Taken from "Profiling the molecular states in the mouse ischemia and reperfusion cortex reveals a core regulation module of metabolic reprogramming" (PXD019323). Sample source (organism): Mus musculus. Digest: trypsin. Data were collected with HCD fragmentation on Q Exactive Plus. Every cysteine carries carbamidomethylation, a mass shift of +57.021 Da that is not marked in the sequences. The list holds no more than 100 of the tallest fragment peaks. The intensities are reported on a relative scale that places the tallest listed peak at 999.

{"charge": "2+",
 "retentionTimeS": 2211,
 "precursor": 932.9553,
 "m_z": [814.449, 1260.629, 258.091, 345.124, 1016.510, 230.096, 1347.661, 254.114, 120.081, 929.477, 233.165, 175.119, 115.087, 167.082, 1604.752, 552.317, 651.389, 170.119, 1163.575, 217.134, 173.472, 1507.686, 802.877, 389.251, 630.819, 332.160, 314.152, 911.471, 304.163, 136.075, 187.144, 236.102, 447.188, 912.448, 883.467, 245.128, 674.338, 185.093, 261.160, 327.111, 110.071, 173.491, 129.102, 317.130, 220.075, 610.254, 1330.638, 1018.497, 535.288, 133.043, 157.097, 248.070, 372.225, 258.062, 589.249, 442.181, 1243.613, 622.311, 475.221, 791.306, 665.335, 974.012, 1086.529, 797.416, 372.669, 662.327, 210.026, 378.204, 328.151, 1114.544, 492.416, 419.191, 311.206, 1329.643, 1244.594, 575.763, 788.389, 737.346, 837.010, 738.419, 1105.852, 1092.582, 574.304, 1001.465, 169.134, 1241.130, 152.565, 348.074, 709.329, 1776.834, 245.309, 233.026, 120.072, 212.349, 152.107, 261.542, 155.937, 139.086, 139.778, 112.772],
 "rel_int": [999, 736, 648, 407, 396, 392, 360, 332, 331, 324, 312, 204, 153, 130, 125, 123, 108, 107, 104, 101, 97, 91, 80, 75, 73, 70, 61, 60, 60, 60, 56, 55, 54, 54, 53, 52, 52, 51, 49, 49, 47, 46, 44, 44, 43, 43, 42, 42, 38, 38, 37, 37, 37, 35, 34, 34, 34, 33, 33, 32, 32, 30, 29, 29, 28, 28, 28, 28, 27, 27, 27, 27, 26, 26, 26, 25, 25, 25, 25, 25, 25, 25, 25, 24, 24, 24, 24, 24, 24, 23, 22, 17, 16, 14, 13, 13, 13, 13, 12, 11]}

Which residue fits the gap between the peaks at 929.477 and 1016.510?
Gap: 87.033 | Match: serine (S) | Residue mass: 87.032

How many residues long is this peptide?
14 residues.

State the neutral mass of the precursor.
M = (m/z − 1.00728) × 2 = 1863.896 Da.

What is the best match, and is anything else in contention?
FIPCSPFSDYVYK(hib)R (fairly high)

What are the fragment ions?
814.449: y(5), 1260.629: y(9), 258.091: PC internal, 345.124: PCS internal, 1016.510: y(7), 230.096: PC-CO internal, 1347.661: y(10), 120.081: imm(F), 929.477: y(6), 233.165: a(2), 175.119: y(1), 167.082: SP-H2O internal, 1604.752: y(12), 552.317: y(3), 651.389: y(4), 1163.575: y(8), 217.134: PF-CO internal, 1507.686: y(11), 802.877: y(12)^2, 389.251: y(2), 630.819: y(9)^2, 332.160: SPF internal, 314.152: SPF-H2O internal, 911.471: y(6)-H2O, 136.075: imm(Y), 447.188: PFSD internal, 912.448: y(6)-NH3, 245.128: PF internal, 674.338: y(10)^2, 185.093: SP internal, 261.160: b(2), 327.111: PCS-H2O internal, 220.075: CS-CO internal, 610.254: PFSDY internal, 1330.638: y(10)-NH3, 535.288: y(3)-NH3, 133.043: imm(C(cam)), 157.097: SP-CO internal, 248.070: CS internal, 372.225: y(2)-NH3, 589.249: PCSPF internal, 442.181: PCSP internal, 1243.613: y(9)-NH3, 622.311: y(9)-NH3^2, 665.335: y(10)-H2O^2, 797.416: y(5)-NH3, 378.204: YK(hib) internal, 419.191: SPFS internal, 1329.643: y(10)-H2O